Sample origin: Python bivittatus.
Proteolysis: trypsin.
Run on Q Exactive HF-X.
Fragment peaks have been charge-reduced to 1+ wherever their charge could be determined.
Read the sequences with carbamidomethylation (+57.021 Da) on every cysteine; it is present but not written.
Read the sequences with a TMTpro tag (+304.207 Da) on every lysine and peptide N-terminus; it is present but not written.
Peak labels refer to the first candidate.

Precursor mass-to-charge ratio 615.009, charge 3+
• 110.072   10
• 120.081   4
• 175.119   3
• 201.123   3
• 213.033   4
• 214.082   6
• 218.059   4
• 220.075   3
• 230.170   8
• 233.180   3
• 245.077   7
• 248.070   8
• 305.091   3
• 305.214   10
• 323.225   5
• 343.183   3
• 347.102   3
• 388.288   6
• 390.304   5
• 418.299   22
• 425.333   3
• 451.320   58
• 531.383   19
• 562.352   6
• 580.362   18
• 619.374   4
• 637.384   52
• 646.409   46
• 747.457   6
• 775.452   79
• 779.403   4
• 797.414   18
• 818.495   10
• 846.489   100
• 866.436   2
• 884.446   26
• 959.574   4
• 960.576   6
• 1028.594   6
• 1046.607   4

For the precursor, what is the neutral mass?
Subtract 1.00728 from the m/z and multiply the result by 3: 1842.005 Da.

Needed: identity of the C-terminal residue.
K (lysine).

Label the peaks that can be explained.
int IS: 201.123
int CG: 218.059
int SC-CO: 220.075
int DE: 245.077
int SC: 248.070
int SCG: 305.091
cleaved tag: 305.214
int CGE: 347.102
a1: 390.304
b1: 418.299
y1: 451.320
b2: 531.383
y2-H2O: 562.352
y2: 580.362
y3-H2O: 619.374
y3: 637.384
b3: 646.409
a4: 747.457
b4: 775.452
y4-H2O: 779.403
y4: 797.414
a5: 818.495
b5: 846.489
y5-H2O: 866.436
y5: 884.446
b6: 959.574
b7-H2O: 1028.594
b7: 1046.607

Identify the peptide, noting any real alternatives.
LLDEAISCGEK (99%)

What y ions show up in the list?
y1, y2, y3, y4 and y5.

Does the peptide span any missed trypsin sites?
Zero.